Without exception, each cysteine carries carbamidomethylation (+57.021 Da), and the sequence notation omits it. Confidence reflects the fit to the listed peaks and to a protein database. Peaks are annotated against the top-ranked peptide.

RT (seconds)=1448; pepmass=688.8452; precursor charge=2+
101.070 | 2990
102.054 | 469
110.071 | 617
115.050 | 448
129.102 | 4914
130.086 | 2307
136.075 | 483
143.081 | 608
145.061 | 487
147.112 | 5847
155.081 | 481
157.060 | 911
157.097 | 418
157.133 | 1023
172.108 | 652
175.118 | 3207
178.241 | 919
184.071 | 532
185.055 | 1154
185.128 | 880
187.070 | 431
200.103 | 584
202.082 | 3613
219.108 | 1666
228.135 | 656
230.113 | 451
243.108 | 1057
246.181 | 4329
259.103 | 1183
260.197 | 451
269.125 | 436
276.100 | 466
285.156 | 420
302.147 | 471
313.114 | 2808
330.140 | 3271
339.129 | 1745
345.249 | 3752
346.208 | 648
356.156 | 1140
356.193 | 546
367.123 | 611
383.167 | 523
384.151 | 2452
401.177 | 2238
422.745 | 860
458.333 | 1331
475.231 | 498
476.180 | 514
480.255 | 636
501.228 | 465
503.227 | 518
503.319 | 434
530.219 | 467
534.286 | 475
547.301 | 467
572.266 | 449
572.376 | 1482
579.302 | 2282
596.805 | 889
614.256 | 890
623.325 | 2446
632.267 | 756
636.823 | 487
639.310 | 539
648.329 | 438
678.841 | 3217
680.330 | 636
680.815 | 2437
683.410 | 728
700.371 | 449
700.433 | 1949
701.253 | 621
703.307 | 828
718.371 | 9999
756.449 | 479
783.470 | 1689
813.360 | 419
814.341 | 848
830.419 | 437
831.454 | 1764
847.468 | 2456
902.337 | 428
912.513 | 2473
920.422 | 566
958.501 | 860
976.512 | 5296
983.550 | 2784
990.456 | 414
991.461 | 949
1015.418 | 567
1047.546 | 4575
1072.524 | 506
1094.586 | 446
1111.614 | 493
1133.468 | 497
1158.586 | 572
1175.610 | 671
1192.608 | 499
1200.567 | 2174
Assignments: 147.112 y(1) +K; 246.181 y(2) +V; 345.249 y(3) +V; 458.333 y(4) +I; 572.376 y(5) +N; 700.433 y(6) +Q; 847.468 y(7) +M[+15.9949]; 976.512 y(8) +E; 1047.546 y(9) +A; 1175.610 y(10) +Q; 202.082 b(2) +SN; 330.140 b(3) +Q; 401.177 b(4) +A; 530.219 b(5) +E; 129.102 y(1)-18; 130.086 y(1)-17; 683.410 y(6)-17; 783.470 y(7)-64; 912.513 y(8)-64; 958.501 y(8)-18; 983.550 y(9)-64; 1111.614 y(10)-64; 1158.586 y(10)-17; 579.302 y(10)-18^2; 184.071 b(2)-18; 185.055 b(2)-17; 313.114 b(3)-17; 383.167 b(4)-18; 384.151 b(4)-17; 902.337 b(8)-17; 1015.418 b(9)-17; 302.147 a(3); 680.330 prec-17^2; 172.108 int QA-28; 200.103 int QA; 228.135 int NI; 243.108 int NQ; 276.100 int M[+15.9949]Q; 356.193 int QNI; 476.180 int QAEM[+15.9949]; 503.227 int M[+15.9949]QNI; 101.070 Imm-Q; 102.054 Imm-E
Assignment: SNQAEM[+15.9949]QNIVVK - very high, 99%
Chemical formula: C56H97N17O21S
Monoisotopic mass: 1375.6766 Da
Error: -0.5 ppm
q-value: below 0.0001
Residues whose order the peaks leave open: S1-N2

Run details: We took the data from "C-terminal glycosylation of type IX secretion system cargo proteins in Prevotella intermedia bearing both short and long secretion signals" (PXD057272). The analysed material came from Prevotella intermedia ATCC 25611 = DSM 20706. Sample details: strain: ATCC 25611; medium: brain-heart infusion and tryptic soy broth with hemin, vitamin K and cysteine; time: 24 h growth. The protein sample was treated with trypsin for digestion. Spectra were acquired on Orbitrap Fusion Lumos.